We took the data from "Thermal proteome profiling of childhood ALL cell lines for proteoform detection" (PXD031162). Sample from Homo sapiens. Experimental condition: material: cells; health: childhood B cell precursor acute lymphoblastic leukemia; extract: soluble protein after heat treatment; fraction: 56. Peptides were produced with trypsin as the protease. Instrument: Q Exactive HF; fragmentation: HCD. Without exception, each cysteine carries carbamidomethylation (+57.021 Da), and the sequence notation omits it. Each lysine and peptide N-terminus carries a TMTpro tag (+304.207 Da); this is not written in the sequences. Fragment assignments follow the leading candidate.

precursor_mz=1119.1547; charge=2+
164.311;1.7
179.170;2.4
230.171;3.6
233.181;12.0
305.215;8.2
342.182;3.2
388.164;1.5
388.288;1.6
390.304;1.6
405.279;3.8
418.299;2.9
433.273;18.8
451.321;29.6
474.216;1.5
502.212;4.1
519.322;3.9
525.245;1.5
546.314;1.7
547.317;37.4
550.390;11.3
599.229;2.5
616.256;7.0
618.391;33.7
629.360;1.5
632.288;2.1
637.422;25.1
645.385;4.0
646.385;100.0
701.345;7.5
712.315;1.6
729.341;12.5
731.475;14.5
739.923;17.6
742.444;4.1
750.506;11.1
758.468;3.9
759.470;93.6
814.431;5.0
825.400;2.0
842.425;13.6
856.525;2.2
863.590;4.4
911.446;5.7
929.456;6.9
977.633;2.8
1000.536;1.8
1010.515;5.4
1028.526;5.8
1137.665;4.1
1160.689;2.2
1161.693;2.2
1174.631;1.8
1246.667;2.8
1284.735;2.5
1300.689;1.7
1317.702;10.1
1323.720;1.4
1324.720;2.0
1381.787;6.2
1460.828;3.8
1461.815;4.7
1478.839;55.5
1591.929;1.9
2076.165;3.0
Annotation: 451.321 -> y1, 550.390 -> y2, 637.422 -> y3, 750.506 -> y4, 863.590 -> y5, 977.633 -> y6, 1137.665 -> y7, 1284.735 -> y8, 1381.787 -> y9, 1478.839 -> y10, 739.923 -> y10(2+), 1591.929 -> y11, 433.273 -> b1, 547.317 -> b2, 646.385 -> b3, 759.470 -> b4, 856.525 -> b5, 1460.828 -> y10-H2O, 1461.815 -> y10-NH3, 629.360 -> b3-NH3, 742.444 -> b4-NH3, 405.279 -> a1, 519.322 -> a2, 618.391 -> a3, 731.475 -> a4, 342.182 -> int(PPF), 388.164 -> int(CNL), 502.212 -> int(PPFC), 616.256 -> int(PPFCN), 632.288 -> int(PFCNL), 729.341 -> int(PPFCNL), 305.215 -> whole tag
Candidate sequences:
1) QNVIPPFCNLLSVK | 0.99
Formula: C90[13C]14H171N21[15N]4O26S
Calculated monoisotopic mass: 2236.2899 Da
Bond coverage: 13 of 13
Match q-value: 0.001
Source protein: Importin subunit alpha-4 (KPNA3, O00505)
Residues: 410-423
Species: Homo sapiens
Specificity: one end was not made by the enzyme
Stretches of unproven order: none